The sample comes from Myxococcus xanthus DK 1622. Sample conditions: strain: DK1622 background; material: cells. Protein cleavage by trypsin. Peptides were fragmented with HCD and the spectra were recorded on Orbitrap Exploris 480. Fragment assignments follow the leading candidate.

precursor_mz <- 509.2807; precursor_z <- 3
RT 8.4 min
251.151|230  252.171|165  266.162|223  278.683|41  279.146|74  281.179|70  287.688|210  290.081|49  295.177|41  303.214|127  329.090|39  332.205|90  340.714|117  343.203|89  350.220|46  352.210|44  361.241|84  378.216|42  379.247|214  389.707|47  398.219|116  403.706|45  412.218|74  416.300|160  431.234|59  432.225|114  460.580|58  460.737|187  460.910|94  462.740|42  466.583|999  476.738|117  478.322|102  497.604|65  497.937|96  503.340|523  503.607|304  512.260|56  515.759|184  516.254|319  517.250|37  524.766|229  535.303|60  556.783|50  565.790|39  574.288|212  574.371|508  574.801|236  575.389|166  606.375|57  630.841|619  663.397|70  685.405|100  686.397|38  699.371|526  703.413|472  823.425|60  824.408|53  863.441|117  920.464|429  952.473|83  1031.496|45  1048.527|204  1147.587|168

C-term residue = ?
R = arginine.

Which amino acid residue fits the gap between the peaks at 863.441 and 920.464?
The gap equals 57.023 and corresponds to glycine (G), which has a residue mass of 57.021.

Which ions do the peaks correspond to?
251.151 = int. HI, 252.171 = y4^2, 266.162 = b2, 278.683 = y5-H2O^2, 287.688 = y5^2, 290.081 = int. C[Carbamidomethyl]E, 295.177 = b5-NH3^2, 303.214 = y2, 332.205 = b6^2, 343.203 = y6-H2O^2, 350.220 = int. HIV, 352.210 = y6^2, 361.241 = b3-H2O, 379.247 = b3, 403.706 = b7-NH3^2, 412.218 = b7^2, 416.300 = y3, 432.225 = y7^2, 460.737 = y8^2, 466.583 = y12^3, 476.738 = b8^2, 478.322 = b4, 503.607 = parent-NH3^3, 512.260 = b9^2, 515.759 = y9-H2O^2, 516.254 = y9-NH3^2, 524.766 = y9^2, 565.790 = y10-NH3^2, 574.371 = y5, 606.375 = b5, 630.841 = y11^2, 663.397 = b6, 685.405 = y6-H2O, 699.371 = y12^2, 703.413 = y6, 823.425 = b7, 863.441 = y7, 920.464 = y8, 952.473 = b8, 1031.496 = y9-NH3, 1048.527 = y9, 1147.587 = y10

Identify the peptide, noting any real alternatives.
KHIVQGC[Carbamidomethyl]EASLKR
Assignment confidence: 99%
Other candidates: n/a